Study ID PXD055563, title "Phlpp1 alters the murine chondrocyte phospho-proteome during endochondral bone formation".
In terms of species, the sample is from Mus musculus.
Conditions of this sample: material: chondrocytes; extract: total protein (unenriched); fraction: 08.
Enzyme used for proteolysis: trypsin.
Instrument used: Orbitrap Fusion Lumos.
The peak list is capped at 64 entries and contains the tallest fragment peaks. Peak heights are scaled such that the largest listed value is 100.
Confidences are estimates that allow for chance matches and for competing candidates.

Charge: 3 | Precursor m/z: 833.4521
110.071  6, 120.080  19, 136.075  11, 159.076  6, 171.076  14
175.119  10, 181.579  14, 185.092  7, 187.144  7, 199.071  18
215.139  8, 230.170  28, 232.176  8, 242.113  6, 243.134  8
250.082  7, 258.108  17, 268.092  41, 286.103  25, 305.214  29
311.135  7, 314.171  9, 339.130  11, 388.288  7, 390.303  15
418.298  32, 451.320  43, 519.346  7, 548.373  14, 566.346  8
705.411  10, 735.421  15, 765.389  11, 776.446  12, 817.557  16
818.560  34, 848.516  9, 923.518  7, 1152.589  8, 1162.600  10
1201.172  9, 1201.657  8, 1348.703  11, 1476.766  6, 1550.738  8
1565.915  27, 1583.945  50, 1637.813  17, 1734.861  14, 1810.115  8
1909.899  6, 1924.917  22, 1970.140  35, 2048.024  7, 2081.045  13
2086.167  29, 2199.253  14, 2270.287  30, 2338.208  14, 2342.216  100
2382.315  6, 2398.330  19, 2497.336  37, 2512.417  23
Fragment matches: 451.320 = y1 +K(+304.21), 1348.703 = y9, 1476.766 = y10 +Q, 2081.045 = y16, 418.298 = b1 +(+304.21)-I, 519.346 = b2 +T, 705.411 = b4 +GE, 776.446 = b5 +A, 923.518 = b6 +F, 1734.861 = b13, 2048.024 = b16 +LAE, 390.303 = a1, 548.373 = a3, 120.080 = imm. F, 305.214 = cleaved tag
Match: (+304.21)-ITGEAFVQFASQELAEK(+304.21) with a sodium ion in place of a proton (+21.982 Da) (unlocalised), 90%
Organism: Mus musculus
Neutral mass: 2497.334 Da